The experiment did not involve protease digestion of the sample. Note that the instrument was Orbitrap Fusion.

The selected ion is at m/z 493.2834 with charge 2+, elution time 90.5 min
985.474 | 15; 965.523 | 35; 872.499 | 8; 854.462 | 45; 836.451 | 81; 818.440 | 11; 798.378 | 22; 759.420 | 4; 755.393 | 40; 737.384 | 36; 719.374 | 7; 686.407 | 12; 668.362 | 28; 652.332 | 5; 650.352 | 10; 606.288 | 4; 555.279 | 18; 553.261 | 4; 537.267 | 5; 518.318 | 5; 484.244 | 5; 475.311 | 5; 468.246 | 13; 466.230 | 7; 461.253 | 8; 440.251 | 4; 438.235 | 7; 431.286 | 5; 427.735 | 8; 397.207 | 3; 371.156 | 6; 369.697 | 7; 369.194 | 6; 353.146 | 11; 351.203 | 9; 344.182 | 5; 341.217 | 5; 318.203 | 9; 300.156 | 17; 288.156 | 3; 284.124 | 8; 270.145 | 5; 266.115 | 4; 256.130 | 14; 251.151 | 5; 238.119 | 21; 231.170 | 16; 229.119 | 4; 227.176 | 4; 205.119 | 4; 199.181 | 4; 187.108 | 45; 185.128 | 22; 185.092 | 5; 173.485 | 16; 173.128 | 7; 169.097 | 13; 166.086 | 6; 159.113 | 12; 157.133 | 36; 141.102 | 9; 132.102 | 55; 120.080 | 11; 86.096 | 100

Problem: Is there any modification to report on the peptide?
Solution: No modification to report.

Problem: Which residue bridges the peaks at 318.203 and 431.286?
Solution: The match is leucine or isoleucine (L/I): gap 113.083, residue mass 113.084.

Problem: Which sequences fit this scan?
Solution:
  ALDPASISVL, 99%

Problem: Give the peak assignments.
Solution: 86.10 [immonium L/I]; 836.45 [b_9-H2O]; 132.10 [y_1]; 187.11 [int SV]; 854.46 [b_9]; 755.39 [b_8]; 737.38 [b_8-H2O]; 157.13 [a_2]; 668.36 [b_7]; 185.13 [b_2]; 238.12 [int PAS-H2O]; 555.28 [b_6]; 300.16 [b_3]; 231.17 [y_2]; 256.13 [int PAS]; 169.10 [int PA]; 468.25 [b_5]; 159.11 [int SV-CO]; 686.41 [y_7]; 650.35 [b_7-H2O]; 318.20 [y_3]; 141.10 [int PA-CO]; 284.12 [int DPA]; 371.16 [int DPAS]; 537.27 [b_6-H2O]; 518.32 [y_5]; 270.15 [int SIS-H2O]; 431.29 [y_4]; 440.25 [a_5]; 229.12 [int LD]; 397.21 [b_4]; 288.16 [int SIS]

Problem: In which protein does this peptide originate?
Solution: DCN1-like protein 1 (DCUN1D1, Q96GG9), residues 94 to 103.